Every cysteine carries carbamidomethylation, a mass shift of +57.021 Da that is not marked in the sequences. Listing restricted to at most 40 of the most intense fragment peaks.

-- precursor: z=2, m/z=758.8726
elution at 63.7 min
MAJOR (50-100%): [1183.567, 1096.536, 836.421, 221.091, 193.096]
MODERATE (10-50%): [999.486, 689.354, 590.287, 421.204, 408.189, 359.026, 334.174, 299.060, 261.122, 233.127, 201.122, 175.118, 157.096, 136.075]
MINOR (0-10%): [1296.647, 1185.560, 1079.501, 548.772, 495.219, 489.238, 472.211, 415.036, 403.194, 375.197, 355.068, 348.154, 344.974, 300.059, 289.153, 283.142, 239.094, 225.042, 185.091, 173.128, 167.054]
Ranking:
- GYISPYFVTNAER	99%
Modifications: none
Molecular formula: C70H101N17O21
Calculated monoisotopic mass: 1515.7358 Da
Mass error: -3.4 ppm
Intensity explained: 87%
Protein: Chaperonin GroEL (groEL, A0A0K2G9S5)
Measured neutral mass: 1515.731 Da
Annotation: 175.118: y1 | 375.197: y3 | 489.238: y4 | 590.287: y5 | 689.354: y6 | 836.421: y7 | 999.486: y8 | 1096.536: y9 | 548.772: y9^2 | 1183.567: y10 | 1296.647: y11 | 221.091: b2 | 334.174: b3 | 421.204: b4 | 472.211: y4-17 | 1079.501: y9-17 | 403.194: b4-18 | 193.096: a2 | 157.096: internal-SP-28 | 173.128: internal-IS-28 | 185.091: internal-SP | 201.122: internal-IS | 233.127: internal-PY-28 | 261.122: internal-PY | 348.154: internal-SPY | 408.189: internal-PYF | 495.219: internal-SPYF | 136.075: imm(Y)

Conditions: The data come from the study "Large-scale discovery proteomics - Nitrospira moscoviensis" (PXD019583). Sample source (organism): Nitrospira moscoviensis. The sample: run type: fraction series; strain: M-1; genome: NZ_CP011801.1; material: cells; medium: NOB mineral salts medium with nitrite; setting: membrane bioreactor, steady state; extract: soluble protein fraction, high pH reversed-phase fractionated; fraction: high pH fraction 7. Cleavage enzyme: trypsin. Instrument used: Q Exactive.